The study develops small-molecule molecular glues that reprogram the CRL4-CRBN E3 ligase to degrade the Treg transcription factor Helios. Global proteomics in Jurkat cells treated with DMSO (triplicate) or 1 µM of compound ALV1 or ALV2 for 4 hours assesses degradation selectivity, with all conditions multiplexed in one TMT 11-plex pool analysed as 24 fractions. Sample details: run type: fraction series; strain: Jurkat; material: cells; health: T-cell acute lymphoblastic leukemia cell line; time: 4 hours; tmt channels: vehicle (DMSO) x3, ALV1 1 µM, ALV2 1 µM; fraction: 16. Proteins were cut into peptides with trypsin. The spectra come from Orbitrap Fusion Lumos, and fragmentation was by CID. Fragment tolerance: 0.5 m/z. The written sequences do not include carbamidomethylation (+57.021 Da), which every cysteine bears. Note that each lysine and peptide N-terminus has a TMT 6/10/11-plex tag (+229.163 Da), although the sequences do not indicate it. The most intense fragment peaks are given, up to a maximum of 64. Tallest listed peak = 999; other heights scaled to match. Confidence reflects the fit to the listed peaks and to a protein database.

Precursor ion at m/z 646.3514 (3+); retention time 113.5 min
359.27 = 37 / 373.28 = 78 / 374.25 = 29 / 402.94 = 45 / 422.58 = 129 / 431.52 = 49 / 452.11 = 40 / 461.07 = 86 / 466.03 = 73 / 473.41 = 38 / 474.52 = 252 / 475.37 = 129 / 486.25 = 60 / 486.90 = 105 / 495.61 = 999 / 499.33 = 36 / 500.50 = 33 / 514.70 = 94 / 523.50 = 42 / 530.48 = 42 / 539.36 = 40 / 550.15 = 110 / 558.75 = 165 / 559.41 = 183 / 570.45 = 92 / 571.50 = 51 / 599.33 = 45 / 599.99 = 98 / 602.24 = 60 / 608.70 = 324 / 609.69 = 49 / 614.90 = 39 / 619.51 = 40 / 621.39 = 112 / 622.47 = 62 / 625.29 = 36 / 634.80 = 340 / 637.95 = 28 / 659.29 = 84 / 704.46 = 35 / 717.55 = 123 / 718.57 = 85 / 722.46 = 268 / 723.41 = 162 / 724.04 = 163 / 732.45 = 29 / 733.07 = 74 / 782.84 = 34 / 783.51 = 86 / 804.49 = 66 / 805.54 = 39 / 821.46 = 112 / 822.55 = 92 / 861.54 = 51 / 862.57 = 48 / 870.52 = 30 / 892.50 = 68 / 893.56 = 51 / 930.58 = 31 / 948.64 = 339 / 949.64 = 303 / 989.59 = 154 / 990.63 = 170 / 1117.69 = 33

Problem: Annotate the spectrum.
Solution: 373.28: y3+ | 495.61: y9++ | 523.50: b8++ | 550.15: b9-H2O++ | 570.45: b3+ | 608.70: b10++ | 621.39: y5+ | 659.29: b11++ | 704.46: y6-H2O+ | 717.55: b4+ | 722.46: y6+ | 723.41: y6+ isotope | 821.46: y7+ | 861.54: b6+ | 892.50: y8+ | 930.58: b7-H2O+ | 948.64: b7+ | 989.59: y9+

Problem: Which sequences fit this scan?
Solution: NLLFSGSPAVTM(ox)TPTR
Chance of being right: 99%